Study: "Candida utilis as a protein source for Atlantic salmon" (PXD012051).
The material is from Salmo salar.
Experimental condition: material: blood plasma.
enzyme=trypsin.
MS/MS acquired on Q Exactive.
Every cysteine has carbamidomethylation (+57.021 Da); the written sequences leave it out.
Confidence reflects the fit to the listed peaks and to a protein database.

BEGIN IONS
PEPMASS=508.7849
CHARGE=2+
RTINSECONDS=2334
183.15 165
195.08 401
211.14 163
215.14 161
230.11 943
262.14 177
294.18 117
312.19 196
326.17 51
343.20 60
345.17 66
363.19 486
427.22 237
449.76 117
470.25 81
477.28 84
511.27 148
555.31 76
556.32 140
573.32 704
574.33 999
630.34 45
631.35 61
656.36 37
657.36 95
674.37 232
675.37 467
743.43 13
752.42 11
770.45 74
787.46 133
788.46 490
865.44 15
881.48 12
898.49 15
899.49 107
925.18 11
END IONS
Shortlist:
1. TQITPLTDK (confidence 99%)
Modified residues: none; Molecular formula: C44H77N11O16; Bonds covered: 5 of 8; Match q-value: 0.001; Source protein: Type-4 ice-structuring protein LS-12 (AFP4, B5XDA4); Location: 63-71; Organism: Salmo salar; Observed mass: 1015.555 Da
Assigned peaks: 230.11: b2; 573.32: y5; 363.19: y3; 427.22: b4-NH3; 674.37: y6; 312.19: internal ITP; 262.14: y2; 183.15: internal PL-CO; 211.14: internal PL; 215.14: internal IT; 787.46: y7; 294.18: internal ITP-H2O; 555.31: y5-H2O; 345.17: y3-H2O; 343.20: b3; 326.17: b3-NH3; 656.36: y6-H2O; 898.49: y8-NH3